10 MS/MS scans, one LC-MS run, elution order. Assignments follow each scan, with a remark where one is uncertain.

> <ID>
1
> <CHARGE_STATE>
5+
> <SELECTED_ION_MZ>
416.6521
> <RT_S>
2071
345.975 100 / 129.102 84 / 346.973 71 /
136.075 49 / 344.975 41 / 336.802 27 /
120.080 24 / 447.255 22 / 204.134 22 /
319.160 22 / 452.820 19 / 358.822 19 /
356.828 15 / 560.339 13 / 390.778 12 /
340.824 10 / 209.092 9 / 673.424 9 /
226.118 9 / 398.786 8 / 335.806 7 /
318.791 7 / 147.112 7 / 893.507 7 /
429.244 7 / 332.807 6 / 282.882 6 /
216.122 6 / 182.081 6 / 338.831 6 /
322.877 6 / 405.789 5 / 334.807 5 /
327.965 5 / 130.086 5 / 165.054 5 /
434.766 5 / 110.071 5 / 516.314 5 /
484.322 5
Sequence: INKKIYKIGQGYLIKDGK
Posterior probability: 90%
PTMs: none
Monoisotopic mass: 2078.2252 Da
Precursor error: -0.5 ppm
Intensity explained: 36%
Neutral mass: 2078.224 Da
Residues the ladder does not order: I1-K4, I5-Q10, G11-Y12
Marked peaks: 147.112 is y1, 204.134 is y2, 319.160 is y3, 447.255 is y4, 560.339 is y5, 673.424 is y6, 893.507 is y8, 484.322 is b4, 129.102 is y1-18, 130.086 is y1-17, 429.244 is y4-18, 136.075 is immonium Y

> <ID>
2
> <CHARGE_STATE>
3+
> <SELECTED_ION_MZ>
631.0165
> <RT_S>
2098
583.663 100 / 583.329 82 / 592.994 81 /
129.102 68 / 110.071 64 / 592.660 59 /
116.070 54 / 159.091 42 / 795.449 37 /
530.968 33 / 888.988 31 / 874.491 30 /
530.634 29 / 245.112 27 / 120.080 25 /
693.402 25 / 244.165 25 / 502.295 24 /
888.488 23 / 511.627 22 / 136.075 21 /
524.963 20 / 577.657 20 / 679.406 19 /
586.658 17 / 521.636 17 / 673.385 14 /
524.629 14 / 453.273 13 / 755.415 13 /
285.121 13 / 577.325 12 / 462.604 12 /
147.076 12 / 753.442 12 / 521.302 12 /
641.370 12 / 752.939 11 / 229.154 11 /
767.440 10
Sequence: SRWLRKVKHGHFGWP
Posterior probability: 60%
Alternatives: another sequence or form (40%)
Neutral mass: 1890.028 Da
Marked peaks: 116.070 is y1, 693.402 is b11^2, 795.449 is b13^2, 888.488 is b14^2, 110.071 is immonium H, 120.080 is immonium F, 159.091 is immonium W, 888.988 is b14^2 iso1

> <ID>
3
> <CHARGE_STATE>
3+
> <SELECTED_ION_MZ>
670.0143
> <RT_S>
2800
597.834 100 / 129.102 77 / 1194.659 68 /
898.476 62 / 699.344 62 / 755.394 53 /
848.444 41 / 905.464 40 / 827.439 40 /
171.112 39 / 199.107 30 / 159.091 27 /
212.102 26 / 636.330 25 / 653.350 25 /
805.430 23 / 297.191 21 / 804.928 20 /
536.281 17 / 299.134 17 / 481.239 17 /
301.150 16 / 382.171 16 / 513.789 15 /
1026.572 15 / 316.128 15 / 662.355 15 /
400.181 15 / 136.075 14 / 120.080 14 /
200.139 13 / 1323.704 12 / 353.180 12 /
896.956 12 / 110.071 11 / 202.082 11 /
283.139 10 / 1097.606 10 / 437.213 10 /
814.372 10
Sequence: TPNSVWEPAKAKYVFRD
Posterior probability: 99%
PTMs: none
Monoisotopic mass: 2007.0214 Da
Precursor error: -0.2 ppm
Intensity explained: 91%
Neutral mass: 2007.021 Da
Residues the ladder does not order: F15-D17
Marked peaks: 437.213 is y3, 536.281 is y4, 699.344 is y5, 827.439 is y6, 898.476 is y7, 1026.572 is y8, 513.789 is y8^2, 1097.606 is y9, 1194.659 is y10, 597.834 is y10^2, 1323.704 is y11, 662.355 is y11^2, 755.394 is y12^2, 804.928 is y13^2, 848.444 is y14^2, 905.464 is y15^2, 636.330 is y16^3, 199.107 is b2, 400.181 is b4, 814.372 is b7, 653.350 is y11-18^2, 896.956 is y15-17^2, 382.171 is b4-18, 481.239 is b5-18, 171.112 is a2, 200.139 is AK internal, 202.082 is NS internal, 212.102 is PN internal, 283.139 is NSV-18 internal, 297.191 is PAK internal, 299.134 is PNS internal, 301.150 is NSV internal, 316.128 is WE internal, 120.080 is immonium F, 136.075 is immonium Y, 159.091 is immonium W, 805.430 is y13^2 iso1

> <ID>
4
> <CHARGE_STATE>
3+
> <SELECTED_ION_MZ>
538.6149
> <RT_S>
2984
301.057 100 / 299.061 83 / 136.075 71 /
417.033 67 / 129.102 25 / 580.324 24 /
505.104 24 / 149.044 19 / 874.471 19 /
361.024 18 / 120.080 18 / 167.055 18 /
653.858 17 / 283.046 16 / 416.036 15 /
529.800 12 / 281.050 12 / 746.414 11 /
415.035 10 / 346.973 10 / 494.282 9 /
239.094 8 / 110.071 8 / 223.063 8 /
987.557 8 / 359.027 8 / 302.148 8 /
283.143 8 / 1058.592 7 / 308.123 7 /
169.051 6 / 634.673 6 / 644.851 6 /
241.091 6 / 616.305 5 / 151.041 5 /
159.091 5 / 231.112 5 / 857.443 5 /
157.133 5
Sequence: SGYFTAIQNLRKSE
Posterior probability: 90%
PTMs: none
Monoisotopic mass: 1612.8209 Da
Precursor error: +1.2 ppm
Intensity explained: 30%
Neutral mass: 1612.823 Da
Residues the ladder does not order: S1-Y3, N9-E14
Marked peaks: 746.414 is y6, 874.471 is y7, 987.557 is y8, 494.282 is y8^2, 1058.592 is y9, 529.800 is y9^2, 580.324 is y10^2, 653.858 is y11^2, 308.123 is b3, 857.443 is y7-17, 644.851 is y11-18^2, 120.080 is immonium F, 136.075 is immonium Y

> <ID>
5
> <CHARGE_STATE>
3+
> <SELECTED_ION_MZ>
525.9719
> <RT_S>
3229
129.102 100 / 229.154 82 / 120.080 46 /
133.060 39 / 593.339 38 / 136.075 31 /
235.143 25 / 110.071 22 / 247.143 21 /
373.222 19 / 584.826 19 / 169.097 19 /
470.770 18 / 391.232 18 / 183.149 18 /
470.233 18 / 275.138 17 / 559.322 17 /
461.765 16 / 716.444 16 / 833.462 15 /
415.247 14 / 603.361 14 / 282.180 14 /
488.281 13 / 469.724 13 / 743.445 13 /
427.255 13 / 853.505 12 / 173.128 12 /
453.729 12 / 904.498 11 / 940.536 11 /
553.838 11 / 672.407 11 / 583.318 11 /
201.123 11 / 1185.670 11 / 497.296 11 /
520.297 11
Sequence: KYVPAIAHLIHSLN
Posterior probability: 99%
PTMs: none
Monoisotopic mass: 1574.8933 Da
Precursor error: +0.4 ppm
Intensity explained: 50%
Neutral mass: 1574.894 Da
Residues the ladder does not order: K1-V3, H8-L9, H11-L13
Marked peaks: 133.060 is y1, 470.233 is y4, 583.318 is y5, 833.462 is y7, 904.498 is y8, 1185.670 is y11, 593.339 is y11^2, 391.232 is b3, 488.281 is b4, 559.322 is b5, 672.407 is b6, 743.445 is b7, 497.296 is b9^2, 553.838 is b10^2, 584.826 is y11-17^2, 275.138 is b2-17, 373.222 is b3-18, 520.297 is p-17^3, 169.097 is PA internal, 173.128 is SL-28 internal, 201.123 is SL internal, 282.180 is PAI internal, 603.361 is PAIAHL internal, 110.071 is immonium H, 136.075 is immonium Y

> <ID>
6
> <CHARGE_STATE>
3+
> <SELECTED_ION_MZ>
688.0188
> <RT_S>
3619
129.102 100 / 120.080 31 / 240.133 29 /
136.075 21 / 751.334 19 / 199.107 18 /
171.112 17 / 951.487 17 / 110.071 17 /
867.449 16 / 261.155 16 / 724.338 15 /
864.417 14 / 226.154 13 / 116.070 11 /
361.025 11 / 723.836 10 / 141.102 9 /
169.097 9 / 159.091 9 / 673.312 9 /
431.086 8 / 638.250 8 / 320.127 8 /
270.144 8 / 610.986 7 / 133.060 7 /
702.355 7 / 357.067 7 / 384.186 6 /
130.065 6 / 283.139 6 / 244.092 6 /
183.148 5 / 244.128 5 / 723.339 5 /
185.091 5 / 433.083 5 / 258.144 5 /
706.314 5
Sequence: TPANEMTPTRFAEIIEKN
Posterior probability: 90%
PTMs: none
Monoisotopic mass: 2061.0201 Da
Precursor error: +7.0 ppm
Intensity explained: 27%
Neutral mass: 2061.035 Da
Residues the ladder does not order: T1-P2, E5-E13, I14-E16
Marked peaks: 133.060 is y1, 261.155 is y2, 199.107 is b2, 270.144 is b3, 384.186 is b4, 723.836 is b13^2, 244.128 is y2-17, 171.112 is a2, 283.139 is PAN internal, 702.355 is PTRFAE internal, 120.080 is immonium F, 724.338 is b13^2 iso1

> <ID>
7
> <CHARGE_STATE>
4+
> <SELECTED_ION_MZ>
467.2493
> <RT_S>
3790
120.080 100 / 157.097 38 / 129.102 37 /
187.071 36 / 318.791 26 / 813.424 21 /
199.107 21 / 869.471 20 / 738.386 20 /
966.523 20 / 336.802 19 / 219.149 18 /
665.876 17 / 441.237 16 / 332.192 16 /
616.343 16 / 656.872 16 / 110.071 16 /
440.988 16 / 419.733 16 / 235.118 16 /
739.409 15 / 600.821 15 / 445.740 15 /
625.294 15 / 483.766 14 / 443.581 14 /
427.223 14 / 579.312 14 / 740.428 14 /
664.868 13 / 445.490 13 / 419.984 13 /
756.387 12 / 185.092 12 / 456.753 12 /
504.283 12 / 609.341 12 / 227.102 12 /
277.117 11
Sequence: SPEDLERLLPHKVFEG
Posterior probability: 60%
Alternatives: another sequence or form (40%)
Neutral mass: 1864.968 Da
Marked peaks: 579.312 is y5, 813.424 is y7, 445.490 is y15^4, 185.092 is b2, 187.071 is y2-18, 157.097 is a2, 504.283 is KVFE internal, 110.071 is immonium H, 120.080 is immonium F, 445.740 is y15^4 iso1

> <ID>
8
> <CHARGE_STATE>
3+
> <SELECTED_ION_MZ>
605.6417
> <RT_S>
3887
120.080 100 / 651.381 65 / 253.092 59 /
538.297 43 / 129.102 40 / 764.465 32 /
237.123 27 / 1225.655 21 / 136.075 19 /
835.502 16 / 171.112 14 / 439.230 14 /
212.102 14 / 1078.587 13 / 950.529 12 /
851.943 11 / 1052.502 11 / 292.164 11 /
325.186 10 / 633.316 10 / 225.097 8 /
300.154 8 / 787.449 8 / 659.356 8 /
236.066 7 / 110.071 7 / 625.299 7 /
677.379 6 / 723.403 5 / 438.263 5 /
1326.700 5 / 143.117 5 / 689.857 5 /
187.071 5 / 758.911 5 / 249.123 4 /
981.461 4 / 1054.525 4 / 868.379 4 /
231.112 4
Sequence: DHPTFNKITPNLAEFA
Posterior probability: 90%
PTMs: none
Monoisotopic mass: 1813.8999 Da
Precursor error: +1.9 ppm
Intensity explained: 35%
Neutral mass: 1813.903 Da
Residues the ladder does not order: D1-H2, P3-T9, P10-N11, A13-E14, F15-A16
Marked peaks: 237.123 is y2, 253.092 is b2, 1054.525 is b9, 633.316 is b11^2, 689.857 is b12^2, 225.097 is a2, 325.186 is PNL internal, 110.071 is immonium H, 120.080 is immonium F

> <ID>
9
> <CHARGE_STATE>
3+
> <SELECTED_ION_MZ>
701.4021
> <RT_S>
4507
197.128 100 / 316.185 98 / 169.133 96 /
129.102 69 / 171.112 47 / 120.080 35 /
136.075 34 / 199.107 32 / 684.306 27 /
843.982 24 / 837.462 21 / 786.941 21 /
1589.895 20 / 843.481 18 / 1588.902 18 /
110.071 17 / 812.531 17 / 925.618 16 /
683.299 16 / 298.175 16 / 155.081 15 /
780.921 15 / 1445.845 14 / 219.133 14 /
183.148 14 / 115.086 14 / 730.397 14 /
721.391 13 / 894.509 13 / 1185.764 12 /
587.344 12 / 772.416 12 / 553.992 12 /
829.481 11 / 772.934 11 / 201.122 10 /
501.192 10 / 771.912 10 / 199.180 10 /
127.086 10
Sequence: TPGSSGDFIIRTSKLLIPVT
Posterior probability: 90%
PTMs: none
Monoisotopic mass: 2101.1783 Da
Precursor error: +2.9 ppm
Intensity explained: 32%
Neutral mass: 2101.184 Da
Residues the ladder does not order: T1-P2, G3-L15, V19-T20
Marked peaks: 219.133 is y2, 316.185 is y3, 199.107 is b2, 780.921 is b15^2, 837.462 is b16^2, 201.122 is y2-18, 298.175 is y3-18, 771.912 is b15-18^2, 171.112 is a2, 501.192 is PGSSGD internal, 120.080 is immonium F, 772.416 is b15-18^2 iso1

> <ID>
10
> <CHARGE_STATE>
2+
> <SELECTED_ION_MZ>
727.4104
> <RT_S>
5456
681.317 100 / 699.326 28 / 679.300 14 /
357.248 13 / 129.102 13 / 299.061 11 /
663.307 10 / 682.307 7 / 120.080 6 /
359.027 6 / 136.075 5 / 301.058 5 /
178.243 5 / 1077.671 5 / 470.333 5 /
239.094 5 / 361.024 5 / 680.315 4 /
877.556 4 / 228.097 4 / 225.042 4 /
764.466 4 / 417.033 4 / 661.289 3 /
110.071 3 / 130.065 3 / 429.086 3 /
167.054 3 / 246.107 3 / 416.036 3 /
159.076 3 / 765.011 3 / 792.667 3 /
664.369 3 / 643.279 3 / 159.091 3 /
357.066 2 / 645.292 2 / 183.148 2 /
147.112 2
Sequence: TGSMSIIFFLPLK
Posterior probability: 99%
PTMs: none
Monoisotopic mass: 1452.8051 Da
Precursor error: +0.8 ppm
Intensity explained: 20%
Neutral mass: 1452.806 Da
Residues the ladder does not order: T1-G2, S5-I6, P11-L12
Marked peaks: 147.112 is y1, 357.248 is y3, 470.333 is y4, 764.466 is y6, 877.556 is y7, 1077.671 is y9, 159.076 is b2, 246.107 is b3, 129.102 is y1-18, 228.097 is b3-18, 120.080 is immonium F

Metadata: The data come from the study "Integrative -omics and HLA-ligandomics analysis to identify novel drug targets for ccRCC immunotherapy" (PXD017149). The biological material was derived from Homo sapiens. HLA ligandomics of clear cell renal cell carcinoma tumors, paired non-tumor kidney tissue and benign tissues was used to find tumor-exclusive HLA-presented peptides. These were intersected with ccRCC-enriched pathway genes from transcriptomics to propose immunotherapy targets. Experimental condition: material: tumor tissue; clinical group: clear cell renal cell carcinoma; extract: HLA class II peptides (Tü39 and L243 immunoprecipitation). Keep in mind that nobody digested this sample with a protease before measuring it. Measured on LTQ Orbitrap (HCD).